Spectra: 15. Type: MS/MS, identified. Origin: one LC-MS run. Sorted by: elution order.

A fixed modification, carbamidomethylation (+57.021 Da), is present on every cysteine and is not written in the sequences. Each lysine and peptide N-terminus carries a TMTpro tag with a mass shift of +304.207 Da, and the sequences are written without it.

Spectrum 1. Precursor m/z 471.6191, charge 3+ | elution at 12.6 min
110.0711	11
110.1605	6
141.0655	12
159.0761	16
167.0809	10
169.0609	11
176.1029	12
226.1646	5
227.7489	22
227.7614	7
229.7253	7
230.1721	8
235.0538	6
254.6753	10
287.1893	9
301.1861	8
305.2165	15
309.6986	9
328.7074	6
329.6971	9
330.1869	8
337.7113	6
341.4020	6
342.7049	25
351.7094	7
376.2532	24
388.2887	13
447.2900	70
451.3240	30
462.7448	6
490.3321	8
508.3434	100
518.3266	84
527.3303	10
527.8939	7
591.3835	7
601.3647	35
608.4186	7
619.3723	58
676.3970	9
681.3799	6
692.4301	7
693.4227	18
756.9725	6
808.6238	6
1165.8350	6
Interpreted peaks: 451.3240 = y(1) +K | 226.1646 = y(1)²⁺ | 508.3434 = y(2) +G | 254.6753 = y(2)²⁺ | 693.4227 = y(4) +GQ | 376.2532 = b(1) +A | 447.2900 = b(2) +A | 518.3266 = b(3) +A | 619.3723 = b(4) +T | 676.3970 = y(4)-NH3 | 601.3647 = b(4)-H2O | 490.3321 = a(3) | 591.3835 = a(4) | 141.0655 = internal TG-H2O | 159.0761 = internal TG | 305.2165 = tag ion
Rank 1: AAATTGQGK, probability 0.99
Matched intensity: 65%
Cleavages seen: 7 of 8
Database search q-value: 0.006

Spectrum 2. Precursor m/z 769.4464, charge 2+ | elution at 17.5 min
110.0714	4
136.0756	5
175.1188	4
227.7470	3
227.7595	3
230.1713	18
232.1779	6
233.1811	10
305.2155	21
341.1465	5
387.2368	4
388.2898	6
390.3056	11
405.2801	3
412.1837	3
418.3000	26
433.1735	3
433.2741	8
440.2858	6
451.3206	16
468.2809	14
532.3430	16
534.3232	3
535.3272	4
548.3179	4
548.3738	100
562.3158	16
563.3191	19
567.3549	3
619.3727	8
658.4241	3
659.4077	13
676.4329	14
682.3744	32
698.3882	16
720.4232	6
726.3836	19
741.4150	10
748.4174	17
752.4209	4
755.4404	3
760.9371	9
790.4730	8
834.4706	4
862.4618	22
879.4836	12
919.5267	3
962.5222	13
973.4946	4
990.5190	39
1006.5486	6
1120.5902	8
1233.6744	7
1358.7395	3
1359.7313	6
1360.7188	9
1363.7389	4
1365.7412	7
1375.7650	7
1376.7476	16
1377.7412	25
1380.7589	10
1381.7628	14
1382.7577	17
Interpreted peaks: 451.3206 = y(1) +K | 548.3738 = y(2) +P | 676.4329 = y(3) +Q | 790.4730 = y(4) +N | 919.5267 = y(5) +E | 1006.5486 = y(6) +S | 1120.5902 = y(7) +N | 418.3000 = b(1) +L | 532.3430 = b(2) +N | 619.3727 = b(3) +S | 748.4174 = b(4) +E | 862.4618 = b(5) +N | 990.5190 = b(6) +Q | 658.4241 = y(3)-H2O | 659.4077 = y(3)-NH3 | 973.4946 = b(6)-NH3 | 390.3056 = a(1) | 720.4232 = a(4) | 834.4706 = a(5) | 962.5222 = a(6) | 760.9371 = p-NH3²⁺ | 305.2155 = tag ion
Rank 1: LNSENQPK, probability 0.99
Matched intensity: 50%
Cleavages seen: 7 of 7
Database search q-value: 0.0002

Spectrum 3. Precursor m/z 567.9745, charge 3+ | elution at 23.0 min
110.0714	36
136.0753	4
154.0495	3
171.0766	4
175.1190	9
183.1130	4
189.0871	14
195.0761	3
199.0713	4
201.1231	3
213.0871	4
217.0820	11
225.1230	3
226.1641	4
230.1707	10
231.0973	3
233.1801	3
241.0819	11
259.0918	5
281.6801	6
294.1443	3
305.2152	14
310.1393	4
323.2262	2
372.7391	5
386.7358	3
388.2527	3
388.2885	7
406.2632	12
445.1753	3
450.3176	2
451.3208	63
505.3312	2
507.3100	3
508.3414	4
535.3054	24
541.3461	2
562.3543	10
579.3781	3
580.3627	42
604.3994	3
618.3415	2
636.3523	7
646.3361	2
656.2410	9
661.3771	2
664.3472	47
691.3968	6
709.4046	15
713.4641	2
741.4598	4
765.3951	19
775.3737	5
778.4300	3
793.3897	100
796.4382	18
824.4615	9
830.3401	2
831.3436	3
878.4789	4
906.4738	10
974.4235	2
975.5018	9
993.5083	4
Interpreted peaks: 451.3208 = y(1) +K | 226.1641 = y(1)²⁺ | 580.3627 = y(2) +E | 709.4046 = y(3) +E | 796.4382 = y(4) +S | 406.2632 = b(1) +T | 535.3054 = b(2) +E | 664.3472 = b(3) +E | 793.3897 = b(4) +E | 906.4738 = b(5) +L | 993.5083 = b(6) +S | 562.3543 = y(2)-H2O | 281.6801 = y(2)-H2O²⁺ | 691.3968 = y(3)-H2O | 778.4300 = y(4)-H2O | 646.3361 = b(3)-H2O | 775.3737 = b(4)-H2O | 975.5018 = b(6)-H2O | 507.3100 = a(2) | 636.3523 = a(3) | 765.3951 = a(4) | 878.4789 = a(5) | 183.1130 = internal LS-H2O | 189.0871 = internal SE-CO | 199.0713 = internal SE-H2O | 201.1231 = internal LS | 217.0820 = internal SE | 231.0973 = internal EE-CO | 241.0819 = internal EE-H2O | 259.0918 = internal EE | 305.2152 = tag ion
Rank 1: TEEELSEEK, probability 0.99
Matched intensity: 75%
Cleavages seen: 8 of 8
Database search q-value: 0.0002

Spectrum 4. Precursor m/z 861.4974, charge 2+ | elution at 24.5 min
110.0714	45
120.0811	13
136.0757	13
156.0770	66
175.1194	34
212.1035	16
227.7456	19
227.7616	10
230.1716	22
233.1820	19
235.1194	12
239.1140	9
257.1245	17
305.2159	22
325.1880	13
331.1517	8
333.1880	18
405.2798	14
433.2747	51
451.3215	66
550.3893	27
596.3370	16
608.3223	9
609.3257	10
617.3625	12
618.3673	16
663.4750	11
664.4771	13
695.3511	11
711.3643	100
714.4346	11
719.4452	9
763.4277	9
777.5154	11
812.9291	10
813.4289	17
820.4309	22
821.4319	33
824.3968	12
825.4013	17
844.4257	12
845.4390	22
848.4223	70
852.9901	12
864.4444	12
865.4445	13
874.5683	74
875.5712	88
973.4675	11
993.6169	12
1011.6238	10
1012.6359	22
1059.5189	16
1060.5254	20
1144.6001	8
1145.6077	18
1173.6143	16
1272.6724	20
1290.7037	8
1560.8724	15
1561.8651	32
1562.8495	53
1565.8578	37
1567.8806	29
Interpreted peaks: 451.3215 = y(1) +K | 550.3893 = y(2) +V | 663.4750 = y(3) +I | 777.5154 = y(4) +N | 874.5683 = y(5) +P | 1011.6238 = y(6) +H | 433.2747 = b(1) +Q | 596.3370 = b(2) +Y | 711.3643 = b(3) +D | 848.4223 = b(4) +H | 1059.5189 = b(6) +PN | 405.2798 = a(1) | 820.4309 = a(4) | 852.9901 = p-NH3²⁺ | 325.1880 = internal PNI | 110.0714 = imm. H | 136.0757 = imm. Y | 305.2159 = tag ion | 1060.5254 = b(6) iso1
Rank 1: QYDHPNIVK, probability 0.99
Matched intensity: 41%
Cleavages seen: 8 of 8
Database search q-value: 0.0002

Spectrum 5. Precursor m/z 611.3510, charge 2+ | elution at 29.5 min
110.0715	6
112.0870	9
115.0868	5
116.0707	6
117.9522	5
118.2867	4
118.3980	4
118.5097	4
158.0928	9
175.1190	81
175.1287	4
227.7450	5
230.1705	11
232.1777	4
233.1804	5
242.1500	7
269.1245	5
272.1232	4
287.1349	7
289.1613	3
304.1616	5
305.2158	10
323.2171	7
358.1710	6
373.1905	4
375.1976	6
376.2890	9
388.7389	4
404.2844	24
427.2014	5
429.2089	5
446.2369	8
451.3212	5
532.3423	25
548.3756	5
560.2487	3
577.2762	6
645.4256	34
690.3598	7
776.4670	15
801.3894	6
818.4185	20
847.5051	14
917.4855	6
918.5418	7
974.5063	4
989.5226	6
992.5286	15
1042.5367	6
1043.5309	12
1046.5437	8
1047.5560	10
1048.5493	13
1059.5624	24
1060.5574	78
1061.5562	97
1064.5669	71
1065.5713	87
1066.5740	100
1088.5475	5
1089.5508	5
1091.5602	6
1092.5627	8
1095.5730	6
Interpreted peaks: 175.1190 = y(1) +R | 304.1616 = y(2) +E | 375.1976 = y(3) +A | 446.2369 = y(4) +A | 577.2762 = y(5) +M | 690.3598 = y(6) +L | 818.4185 = y(7) +Q | 404.2844 = b(1) +V | 532.3423 = b(2) +Q | 645.4256 = b(3) +L | 776.4670 = b(4) +M | 847.5051 = b(5) +A | 918.5418 = b(6) +A | 158.0928 = y(1)-NH3 | 287.1349 = y(2)-NH3 | 358.1710 = y(3)-NH3 | 429.2089 = y(4)-NH3 | 560.2487 = y(5)-NH3 | 801.3894 = y(7)-NH3 | 376.2890 = a(1) | 272.1232 = internal AAE | 373.1905 = internal QLM | 112.0870 = imm. R-NH3 | 305.2158 = tag ion
Rank 1: VQLMAAER, probability 0.99
Matched intensity: 32%
Cleavages seen: 7 of 7
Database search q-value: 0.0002

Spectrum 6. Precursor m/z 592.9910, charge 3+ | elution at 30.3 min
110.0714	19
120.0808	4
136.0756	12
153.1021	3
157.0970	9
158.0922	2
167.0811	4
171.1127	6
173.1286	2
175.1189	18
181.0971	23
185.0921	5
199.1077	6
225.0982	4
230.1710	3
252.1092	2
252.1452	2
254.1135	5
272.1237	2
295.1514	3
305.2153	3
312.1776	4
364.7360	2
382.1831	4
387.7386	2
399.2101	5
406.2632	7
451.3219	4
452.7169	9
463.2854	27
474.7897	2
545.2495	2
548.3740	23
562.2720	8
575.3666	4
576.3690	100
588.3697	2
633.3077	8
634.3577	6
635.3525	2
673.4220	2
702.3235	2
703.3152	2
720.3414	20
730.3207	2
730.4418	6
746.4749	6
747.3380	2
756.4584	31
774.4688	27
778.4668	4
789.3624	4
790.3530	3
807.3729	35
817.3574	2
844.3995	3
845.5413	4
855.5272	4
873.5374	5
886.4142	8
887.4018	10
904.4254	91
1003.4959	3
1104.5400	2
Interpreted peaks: 175.1189 = y(1) +R | 312.1776 = y(2) +H | 399.2101 = y(3) +S | 562.2720 = y(4) +Y | 633.3077 = y(5) +A | 720.3414 = y(6) +S | 807.3729 = y(7) +S | 904.4254 = y(8) +P | 452.7169 = y(8)²⁺ | 1003.4959 = y(9) +V | 1104.5400 = y(10) +T | 406.2632 = b(1) +T | 463.2854 = b(2) +G | 576.3690 = b(3) +L | 673.4220 = b(4) +P | 774.4688 = b(5) +T | 873.5374 = b(6) +V | 158.0922 = y(1)-NH3 | 295.1514 = y(2)-NH3 | 382.1831 = y(3)-NH3 | 545.2495 = y(4)-NH3 | 703.3152 = y(6)-NH3 | 789.3624 = y(7)-H2O | 790.3530 = y(7)-NH3 | 886.4142 = y(8)-H2O | 887.4018 = y(8)-NH3 | 756.4584 = b(5)-H2O | 855.5272 = b(6)-H2O | 548.3740 = a(3) | 746.4749 = a(5) | 845.5413 = a(6) | 157.0970 = internal PS-CO | 167.0811 = internal PS-H2O | 171.1127 = internal GL | 181.0971 = internal PT-H2O | 185.0921 = internal PS | 199.1077 = internal PT | 225.0982 = internal SH | 254.1135 = internal PSS-H2O | 272.1237 = internal PSS | 110.0714 = imm. H | 136.0756 = imm. Y | 305.2153 = tag ion
Rank 1: TGLPTVPSSAYSHR, probability 0.99
Matched intensity: 91%
Cleavages seen: 13 of 13
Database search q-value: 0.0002

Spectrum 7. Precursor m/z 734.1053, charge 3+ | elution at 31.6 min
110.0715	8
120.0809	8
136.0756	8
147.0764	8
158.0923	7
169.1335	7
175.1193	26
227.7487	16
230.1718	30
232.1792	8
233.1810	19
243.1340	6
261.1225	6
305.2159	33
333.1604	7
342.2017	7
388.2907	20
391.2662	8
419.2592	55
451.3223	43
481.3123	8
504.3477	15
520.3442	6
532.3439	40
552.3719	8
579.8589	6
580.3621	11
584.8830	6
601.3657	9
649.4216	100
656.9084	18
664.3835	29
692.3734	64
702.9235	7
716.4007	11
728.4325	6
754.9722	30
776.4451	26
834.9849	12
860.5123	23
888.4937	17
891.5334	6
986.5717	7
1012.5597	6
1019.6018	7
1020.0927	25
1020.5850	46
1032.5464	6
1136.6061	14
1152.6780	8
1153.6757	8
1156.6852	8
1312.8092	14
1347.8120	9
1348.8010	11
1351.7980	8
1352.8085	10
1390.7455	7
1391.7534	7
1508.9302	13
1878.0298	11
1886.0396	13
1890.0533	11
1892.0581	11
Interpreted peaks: 451.3223 = y(1) +K | 552.3719 = y(2) +T | 649.4216 = y(3) +P | 584.8830 = y(5)²⁺ +SK | 1312.8092 = y(7) +GS | 656.9084 = y(7)²⁺ | 1508.9302 = y(9) +PV | 754.9722 = y(9)²⁺ | 834.9849 = y(10)²⁺ +C | 891.5334 = y(11)²⁺ +L | 419.2592 = b(1) +N | 532.3439 = b(2) +L | 692.3734 = b(3) +C | 888.4937 = b(5) +PV | 1032.5464 = b(7) +GS | 776.4451 = b(9)²⁺ +SK | 391.2662 = a(1) | 504.3477 = a(2) | 664.3835 = a(3) | 728.4325 = p-NH3³⁺ | 520.3442 = internal SK | 860.5123 = internal PVGSSK | 305.2159 = tag ion
Rank 1: NLCPVGSSKPTK, probability 0.99
Matched intensity: 55%
Cleavages seen: 8 of 11
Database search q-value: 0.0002

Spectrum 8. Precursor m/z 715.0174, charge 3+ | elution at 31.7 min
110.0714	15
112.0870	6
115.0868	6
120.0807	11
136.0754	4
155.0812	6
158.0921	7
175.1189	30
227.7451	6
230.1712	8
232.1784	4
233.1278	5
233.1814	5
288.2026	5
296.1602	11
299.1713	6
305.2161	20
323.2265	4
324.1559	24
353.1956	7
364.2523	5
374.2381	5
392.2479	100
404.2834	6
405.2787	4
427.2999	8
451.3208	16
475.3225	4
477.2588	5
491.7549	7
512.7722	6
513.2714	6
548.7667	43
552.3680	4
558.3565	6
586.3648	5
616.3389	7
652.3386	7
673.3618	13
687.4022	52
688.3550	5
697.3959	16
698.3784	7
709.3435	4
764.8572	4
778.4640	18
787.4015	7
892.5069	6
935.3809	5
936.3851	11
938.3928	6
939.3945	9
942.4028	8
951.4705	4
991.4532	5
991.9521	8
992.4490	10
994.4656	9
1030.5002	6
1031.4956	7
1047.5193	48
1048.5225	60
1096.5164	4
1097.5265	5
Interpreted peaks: 175.1189 = y(1) +R | 288.2026 = y(2) +L | 616.3389 = y(6) | 673.3618 = y(7) +G | 787.4015 = y(8) +N | 1047.5193 = y(10) +PY | 353.1956 = b(3)²⁺ +ERD | 1096.5164 = b(6) +FED | 548.7667 = b(6)²⁺ | 158.0921 = y(1)-NH3 | 1030.5002 = y(10)-NH3 | 688.3550 = b(3)-NH3 | 709.3435 = p-NH3³⁺ | 112.0870 = imm. R-NH3 | 120.0807 = imm. F | 136.0754 = imm. Y | 305.2161 = tag ion | 1031.4956 = y(10)-NH3 iso1 | 1048.5225 = y(10) iso1 | 1097.5265 = b(6) iso1
Rank 1: ERDFEDPYNGPGSSLR, probability 0.90
Matched intensity: 39%
Cleavages seen: 7 of 15
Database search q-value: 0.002

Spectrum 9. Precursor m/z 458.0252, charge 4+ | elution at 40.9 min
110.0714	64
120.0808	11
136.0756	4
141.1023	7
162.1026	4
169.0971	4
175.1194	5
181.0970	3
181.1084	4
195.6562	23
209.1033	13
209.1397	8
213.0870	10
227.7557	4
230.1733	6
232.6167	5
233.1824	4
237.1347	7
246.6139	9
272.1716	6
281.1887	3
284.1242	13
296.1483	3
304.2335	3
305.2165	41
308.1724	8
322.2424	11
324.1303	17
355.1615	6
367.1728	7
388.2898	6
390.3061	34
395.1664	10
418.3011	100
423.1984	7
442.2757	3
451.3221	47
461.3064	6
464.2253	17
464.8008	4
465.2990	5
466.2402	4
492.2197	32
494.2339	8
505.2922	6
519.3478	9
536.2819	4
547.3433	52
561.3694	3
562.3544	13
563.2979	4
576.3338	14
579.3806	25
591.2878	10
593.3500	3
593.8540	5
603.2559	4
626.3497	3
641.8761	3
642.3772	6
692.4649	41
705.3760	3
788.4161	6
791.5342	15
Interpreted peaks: 451.3221 = y(1) +K | 579.3806 = y(2) +Q | 692.4649 = y(3) +L | 791.5342 = y(4) +V | 464.8008 = y(5)²⁺ +H | 593.3500 = y(8)²⁺ +ADA | 641.8761 = y(9)²⁺ +P | 418.3011 = b(1) +I | 547.3433 = b(2) +E | 561.3694 = y(2)-H2O | 562.3544 = y(2)-NH3 | 390.3061 = a(1) | 519.3478 = a(2) | 141.1023 = internal PA-CO | 169.0971 = internal PA | 181.1084 = internal AH-CO | 209.1033 = internal AH | 209.1397 = internal HV-CO | 237.1347 = internal HV | 284.1242 = internal PAD | 308.1724 = internal AHV | 324.1303 = internal DAH | 355.1615 = internal PADA | 395.1664 = internal ADAH | 423.1984 = internal DAHV | 492.2197 = internal PADAH | 591.2878 = internal PADAHV | 110.0714 = imm. H | 305.2165 = tag ion
Rank 1: IEPADAHVLQK, probability 0.99
Matched intensity: 73%
Cleavages seen: 8 of 10
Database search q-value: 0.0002

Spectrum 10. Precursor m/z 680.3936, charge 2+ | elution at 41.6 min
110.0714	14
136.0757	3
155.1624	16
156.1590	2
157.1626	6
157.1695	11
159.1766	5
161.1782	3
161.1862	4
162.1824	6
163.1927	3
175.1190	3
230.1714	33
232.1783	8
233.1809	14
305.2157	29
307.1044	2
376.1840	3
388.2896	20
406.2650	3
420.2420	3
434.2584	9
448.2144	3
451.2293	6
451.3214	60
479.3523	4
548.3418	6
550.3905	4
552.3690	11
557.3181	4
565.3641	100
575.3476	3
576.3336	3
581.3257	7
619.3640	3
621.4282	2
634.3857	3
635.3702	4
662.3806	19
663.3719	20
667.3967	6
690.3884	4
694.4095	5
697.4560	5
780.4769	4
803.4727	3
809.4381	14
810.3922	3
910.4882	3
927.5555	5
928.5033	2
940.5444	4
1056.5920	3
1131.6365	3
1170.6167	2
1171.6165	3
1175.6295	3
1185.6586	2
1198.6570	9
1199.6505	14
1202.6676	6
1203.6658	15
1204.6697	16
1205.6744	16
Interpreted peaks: 451.3214 = y(1) +K | 550.3905 = y(2) +V | 576.3336 = b(3) +AAE | 663.3719 = b(4) +S | 548.3418 = a(3) | 635.3702 = a(4) | 305.2157 = tag ion
Rank 1: AAESM[+15.9949]VK, probability 0.95
Matched intensity: 20%
Cleavages seen: 4 of 6
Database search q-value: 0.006

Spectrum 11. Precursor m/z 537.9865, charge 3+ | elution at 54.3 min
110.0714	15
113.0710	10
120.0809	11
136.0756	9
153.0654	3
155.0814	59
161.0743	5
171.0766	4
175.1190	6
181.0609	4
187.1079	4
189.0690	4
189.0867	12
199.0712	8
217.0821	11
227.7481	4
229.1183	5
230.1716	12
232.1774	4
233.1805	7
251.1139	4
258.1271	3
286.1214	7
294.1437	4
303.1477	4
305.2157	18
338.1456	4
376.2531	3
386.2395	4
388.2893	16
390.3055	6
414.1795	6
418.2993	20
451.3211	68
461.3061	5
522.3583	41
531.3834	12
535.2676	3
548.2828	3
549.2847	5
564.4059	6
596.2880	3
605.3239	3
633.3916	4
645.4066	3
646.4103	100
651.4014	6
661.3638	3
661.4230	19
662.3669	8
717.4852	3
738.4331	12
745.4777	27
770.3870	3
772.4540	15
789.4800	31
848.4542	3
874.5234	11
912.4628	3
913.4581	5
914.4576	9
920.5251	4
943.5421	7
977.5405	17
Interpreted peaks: 451.3211 = y(1) +K | 522.3583 = y(2) +A | 651.4014 = y(3) +E | 738.4331 = y(4) +S | 418.2993 = b(1) +L | 531.3834 = b(2) +L | 646.4103 = b(3) +D | 745.4777 = b(4) +V | 874.5234 = b(5) +E | 633.3916 = y(3)-H2O | 943.5421 = b(6)-H2O | 390.3055 = a(1) | 717.4852 = a(4) | 189.0867 = internal ES-CO | 199.0712 = internal ES-H2O | 217.0821 = internal ES | 229.1183 = internal LD | 305.2157 = tag ion
Rank 1: LLDVESEAK, probability 0.99
Matched intensity: 50%
Cleavages seen: 8 of 8
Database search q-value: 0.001

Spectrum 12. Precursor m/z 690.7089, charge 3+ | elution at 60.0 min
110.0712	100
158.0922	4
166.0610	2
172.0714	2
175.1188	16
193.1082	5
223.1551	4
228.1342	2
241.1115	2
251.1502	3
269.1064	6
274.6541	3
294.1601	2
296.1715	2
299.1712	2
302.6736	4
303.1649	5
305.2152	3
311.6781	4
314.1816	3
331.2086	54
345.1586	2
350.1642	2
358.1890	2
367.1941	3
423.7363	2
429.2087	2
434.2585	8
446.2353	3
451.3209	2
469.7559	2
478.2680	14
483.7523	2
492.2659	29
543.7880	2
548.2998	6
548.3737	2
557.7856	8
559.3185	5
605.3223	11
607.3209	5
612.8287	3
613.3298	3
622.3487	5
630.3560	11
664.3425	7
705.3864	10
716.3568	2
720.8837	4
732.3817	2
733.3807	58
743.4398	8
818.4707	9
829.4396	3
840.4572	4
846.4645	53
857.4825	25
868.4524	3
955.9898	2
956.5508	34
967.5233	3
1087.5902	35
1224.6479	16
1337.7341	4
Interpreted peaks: 175.1188 = y(1) +R | 331.2086 = y(3) +GV | 446.2353 = y(4) +D | 559.3185 = y(5) +L | 630.3560 = y(6) +A | 743.4398 = y(7) +L | 857.4825 = y(8) +N | 956.5508 = y(9) +V | 1087.5902 = y(10) +M | 1224.6479 = y(11) +H | 612.8287 = y(11)²⁺ | 1337.7341 = y(12) +L | 434.2585 = b(1) +E | 548.2998 = b(2) +N | 605.3223 = b(3) +G | 733.3807 = b(4) +Q | 846.4645 = b(5) +L | 492.2659 = b(6)²⁺ +H | 557.7856 = b(7)²⁺ +M | 607.3209 = b(8)²⁺ +V | 664.3425 = b(9)²⁺ +N | 720.8837 = b(10)²⁺ +L | 158.0922 = y(1)-NH3 | 314.1816 = y(3)-NH3 | 429.2087 = y(4)-NH3 | 613.3298 = y(6)-NH3 | 840.4572 = y(8)-NH3 | 716.3568 = b(4)-NH3 | 829.4396 = b(5)-NH3 | 483.7523 = b(6)-NH3²⁺ | 705.3864 = a(4) | 818.4707 = a(5) | 172.0714 = internal NG | 223.1551 = internal LH-CO | 228.1342 = internal NL | 241.1115 = internal HM-CO | 251.1502 = internal LH | 269.1064 = internal HM | 299.1712 = internal GQL | 345.1586 = internal MVN | 110.0712 = imm. H | 305.2152 = tag ion
Rank 1: ENGQLHMVNLALDGVR, probability 0.99
Matched intensity: 89%
Cleavages seen: 14 of 15
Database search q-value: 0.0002

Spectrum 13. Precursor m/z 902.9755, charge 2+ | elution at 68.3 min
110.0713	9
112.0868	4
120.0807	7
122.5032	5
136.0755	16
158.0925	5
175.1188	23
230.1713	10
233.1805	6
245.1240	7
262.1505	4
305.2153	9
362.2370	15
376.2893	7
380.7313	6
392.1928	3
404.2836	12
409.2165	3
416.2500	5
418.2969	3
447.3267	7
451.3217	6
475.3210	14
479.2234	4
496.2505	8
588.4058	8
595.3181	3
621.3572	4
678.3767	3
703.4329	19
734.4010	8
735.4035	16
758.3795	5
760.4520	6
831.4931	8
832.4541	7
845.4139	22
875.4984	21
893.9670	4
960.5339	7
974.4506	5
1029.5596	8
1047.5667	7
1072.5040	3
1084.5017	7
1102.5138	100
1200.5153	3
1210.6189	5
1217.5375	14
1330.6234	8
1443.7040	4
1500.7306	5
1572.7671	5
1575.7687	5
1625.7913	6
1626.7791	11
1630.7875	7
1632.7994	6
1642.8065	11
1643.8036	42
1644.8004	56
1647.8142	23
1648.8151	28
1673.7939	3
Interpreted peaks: 175.1188 = y(1) +R | 262.1505 = y(2) +S | 409.2165 = y(3) +F | 496.2505 = y(4) +S | 595.3181 = y(5) +V | 758.3795 = y(6) +Y | 845.4139 = y(7) +S | 974.4506 = y(8) +E | 1102.5138 = y(10) +GA | 1217.5375 = y(11) +D | 1330.6234 = y(12) +I | 1443.7040 = y(13) +L | 362.2370 = b(1) +G | 475.3210 = b(2) +L | 588.4058 = b(3) +I | 703.4329 = b(4) +D | 760.4520 = b(5) +G | 831.4931 = b(6) +A | 960.5339 = b(7) +E | 1047.5667 = b(8) +S | 1210.6189 = b(9) +Y | 158.0925 = y(1)-NH3 | 245.1240 = y(2)-NH3 | 392.1928 = y(3)-NH3 | 479.2234 = y(4)-NH3 | 1084.5017 = y(10)-H2O | 1200.5153 = y(11)-NH3 | 1029.5596 = b(8)-H2O | 447.3267 = a(2) | 893.9670 = p-H2O²⁺ | 112.0868 = imm. R-NH3 | 120.0807 = imm. F | 136.0755 = imm. Y | 305.2153 = tag ion
Rank 1: GLIDGAESYVSFSR, probability 0.99
Matched intensity: 52%
Cleavages seen: 13 of 13
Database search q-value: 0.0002

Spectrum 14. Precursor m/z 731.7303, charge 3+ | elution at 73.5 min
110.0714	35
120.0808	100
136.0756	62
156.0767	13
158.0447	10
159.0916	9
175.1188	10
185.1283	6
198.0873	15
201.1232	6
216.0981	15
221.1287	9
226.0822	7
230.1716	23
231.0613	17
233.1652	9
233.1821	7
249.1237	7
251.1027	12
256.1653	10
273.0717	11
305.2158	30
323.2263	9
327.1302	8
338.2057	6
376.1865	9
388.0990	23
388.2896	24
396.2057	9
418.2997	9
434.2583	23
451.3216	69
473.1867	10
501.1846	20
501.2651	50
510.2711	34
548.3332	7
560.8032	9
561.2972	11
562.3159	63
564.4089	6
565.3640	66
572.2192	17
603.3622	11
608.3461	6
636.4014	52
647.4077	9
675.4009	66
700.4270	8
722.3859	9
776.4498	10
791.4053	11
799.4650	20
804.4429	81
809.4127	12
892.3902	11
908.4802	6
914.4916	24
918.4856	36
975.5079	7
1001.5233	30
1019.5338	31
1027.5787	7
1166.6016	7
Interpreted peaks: 451.3216 = y(1) +K | 565.3640 = y(2) +N | 636.4014 = y(3) +A | 799.4650 = y(4) +Y | 914.4916 = y(5) +D | 1027.5787 = y(6) +L | 434.2583 = b(1) +E | 562.3159 = b(2) +Q | 675.4009 = b(3) +L | 804.4429 = b(4) +E | 918.4856 = b(5) +N | 1019.5338 = b(6) +T | 1166.6016 = b(7) +F | 548.3332 = y(2)-NH3 | 1001.5233 = b(6)-H2O | 647.4077 = a(3) | 776.4498 = a(4) | 198.0873 = internal NT-H2O | 216.0981 = internal NT | 221.1287 = internal TF-CO | 249.1237 = internal TF | 376.1865 = internal FLD | 120.0808 = imm. F | 136.0756 = imm. Y | 305.2158 = tag ion
Rank 1: EQLENTFLDYANK, probability 0.99
Matched intensity: 62%
Cleavages seen: 12 of 12
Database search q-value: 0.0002

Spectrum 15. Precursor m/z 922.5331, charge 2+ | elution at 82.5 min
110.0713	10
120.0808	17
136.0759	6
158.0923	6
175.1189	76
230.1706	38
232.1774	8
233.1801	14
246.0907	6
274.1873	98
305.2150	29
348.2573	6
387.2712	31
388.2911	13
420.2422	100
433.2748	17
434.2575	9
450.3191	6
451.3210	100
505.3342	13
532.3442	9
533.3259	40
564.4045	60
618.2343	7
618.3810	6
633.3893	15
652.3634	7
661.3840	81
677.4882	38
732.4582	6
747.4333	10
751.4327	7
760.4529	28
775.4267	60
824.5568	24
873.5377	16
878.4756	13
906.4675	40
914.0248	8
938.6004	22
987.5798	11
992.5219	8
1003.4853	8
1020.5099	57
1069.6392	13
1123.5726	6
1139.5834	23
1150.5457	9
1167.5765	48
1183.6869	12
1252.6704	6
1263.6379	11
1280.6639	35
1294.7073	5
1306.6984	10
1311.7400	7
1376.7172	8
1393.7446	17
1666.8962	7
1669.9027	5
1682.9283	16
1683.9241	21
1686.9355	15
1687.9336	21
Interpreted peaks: 451.3210 = y(1) +K | 564.4045 = y(2) +L | 677.4882 = y(3) +L | 824.5568 = y(4) +F | 938.6004 = y(5) +N | 1069.6392 = y(6) +M | 1183.6869 = y(7) +N | 1311.7400 = y(8) +Q | 420.2422 = b(1) +D | 533.3259 = b(2) +I | 661.3840 = b(3) +Q | 775.4267 = b(4) +N | 906.4675 = b(5) +M | 1020.5099 = b(6) +N | 1167.5765 = b(7) +F | 1280.6639 = b(8) +L | 1393.7446 = b(9) +L | 1294.7073 = y(8)-NH3 | 1003.4853 = b(6)-NH3 | 1150.5457 = b(7)-NH3 | 1263.6379 = b(8)-NH3 | 1376.7172 = b(9)-NH3 | 505.3342 = a(2) | 633.3893 = a(3) | 747.4333 = a(4) | 878.4756 = a(5) | 992.5219 = a(6) | 1139.5834 = a(7) | 1252.6704 = a(8) | 914.0248 = p-NH3²⁺ | 246.0907 = internal NM | 120.0808 = imm. F | 305.2150 = tag ion
Rank 1: DIQNMNFLLK, probability 0.99
Matched intensity: 64%
Cleavages seen: 9 of 9
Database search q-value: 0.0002

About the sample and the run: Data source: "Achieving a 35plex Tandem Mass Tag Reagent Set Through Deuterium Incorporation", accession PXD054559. The sample analysed here came from Homo sapiens. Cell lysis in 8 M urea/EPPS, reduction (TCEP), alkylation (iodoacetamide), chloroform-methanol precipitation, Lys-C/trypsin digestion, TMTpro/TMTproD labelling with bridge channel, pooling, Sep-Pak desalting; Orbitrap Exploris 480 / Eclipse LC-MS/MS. Recorded for this sample: material: cells. The proteins underwent trypsin digestion. These are HCD spectra.